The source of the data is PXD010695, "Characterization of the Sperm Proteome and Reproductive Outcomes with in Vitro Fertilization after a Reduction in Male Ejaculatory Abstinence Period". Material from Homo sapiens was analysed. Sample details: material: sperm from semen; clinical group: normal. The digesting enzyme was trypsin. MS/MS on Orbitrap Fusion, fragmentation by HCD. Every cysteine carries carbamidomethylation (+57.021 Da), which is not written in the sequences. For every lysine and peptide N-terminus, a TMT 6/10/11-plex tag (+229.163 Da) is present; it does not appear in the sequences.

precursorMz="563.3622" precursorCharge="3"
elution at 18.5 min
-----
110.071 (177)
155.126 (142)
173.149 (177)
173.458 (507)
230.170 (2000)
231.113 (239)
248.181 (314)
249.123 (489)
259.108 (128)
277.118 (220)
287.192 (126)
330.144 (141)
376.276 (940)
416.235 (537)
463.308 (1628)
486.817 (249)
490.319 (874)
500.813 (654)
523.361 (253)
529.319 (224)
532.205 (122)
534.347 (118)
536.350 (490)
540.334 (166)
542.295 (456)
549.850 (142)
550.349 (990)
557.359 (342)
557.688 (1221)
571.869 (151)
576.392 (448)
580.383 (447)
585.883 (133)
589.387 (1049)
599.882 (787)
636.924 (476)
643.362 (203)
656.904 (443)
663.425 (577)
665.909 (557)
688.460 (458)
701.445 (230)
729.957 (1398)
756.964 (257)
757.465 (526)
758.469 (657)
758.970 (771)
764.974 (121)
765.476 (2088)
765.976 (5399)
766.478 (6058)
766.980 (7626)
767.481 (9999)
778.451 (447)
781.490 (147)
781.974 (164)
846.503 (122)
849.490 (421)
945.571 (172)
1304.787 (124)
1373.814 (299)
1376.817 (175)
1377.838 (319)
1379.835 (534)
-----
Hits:
1) GEINKVVNK	99%
PTMs: only the fixed ones
Elemental formula: C67[13C]12H137N16[15N]3O20
Theoretical neutral mass: 1687.0601 Da
Error: +2.8 ppm
Intensity explained: 21%
Protein: RuvB-like 1 (RUVBL1, Q9Y265)
Location: 277-285
Species: Homo sapiens
Peak assignments:
mz,ion
376.276,y1+
490.319,y2+
589.387,y3+
688.460,y4+
523.361,y5++
580.383,y6++
636.924,y7++
701.445,y8++
287.192,b1+
416.235,b2+
529.319,b3+
643.362,b4+
500.813,b5++
550.349,b6++
599.882,b7++
656.904,b8++
571.869,y6-NH3++
557.359,parent-H2O+++
557.688,parent-NH3+++
230.170,whole tag